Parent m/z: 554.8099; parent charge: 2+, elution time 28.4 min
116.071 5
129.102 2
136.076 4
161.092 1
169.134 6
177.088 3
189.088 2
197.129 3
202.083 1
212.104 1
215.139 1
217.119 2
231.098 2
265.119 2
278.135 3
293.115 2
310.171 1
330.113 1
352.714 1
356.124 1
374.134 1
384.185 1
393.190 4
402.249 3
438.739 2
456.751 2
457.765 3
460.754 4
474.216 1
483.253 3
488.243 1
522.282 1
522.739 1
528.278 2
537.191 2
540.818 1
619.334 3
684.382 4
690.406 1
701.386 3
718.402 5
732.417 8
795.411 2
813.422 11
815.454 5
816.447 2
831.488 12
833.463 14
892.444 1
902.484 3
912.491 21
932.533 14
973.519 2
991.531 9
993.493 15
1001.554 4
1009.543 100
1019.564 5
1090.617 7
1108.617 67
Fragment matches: y2 at 177.088 | y3 at 278.135 | y5 at 528.278 | y6 at 684.382 | y7 at 813.422 | y8 at 912.491 | y8++ at 456.751 | y9 at 1009.543 | b2 at 197.129 | b6 at 718.402 | b7 at 831.488 | b8 at 932.533 | b9 at 1019.564 | y7-H2O at 795.411 | y9-H2O at 991.531 | b8-H2O++ at 457.765 | b9-H2O at 1001.554 | a2 at 169.134 | a6 at 690.406 | prec at 1108.617 | int TS-CO at 161.092 | int TS at 189.088 | int LT at 215.139 | int VERH at 522.282 | int PVERH at 619.334 | int PVERHL at 732.417
Potential peptides:
  VPVERHLTSA (secure)
Mods: none | Formula: C48H81N15O15 | Monoisotopic mass: 1107.6037 Da | Backbone bonds with an ion: 9 of 9 | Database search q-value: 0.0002 | Protein's organism: Homo sapiens | Residues the ladder does not order: none

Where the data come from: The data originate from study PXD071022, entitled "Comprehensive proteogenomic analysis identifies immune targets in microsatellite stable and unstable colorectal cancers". Organism: Homo sapiens. Recorded for this sample: material: primary tumor tissue (large intestine); clinical group: mucinous adenocarcinoma; extract: HLA class I peptides (W6/32 immunoprecipitation). The peptides under study were measured in the absence of a protease digestion step. Instrument = Orbitrap Ascend.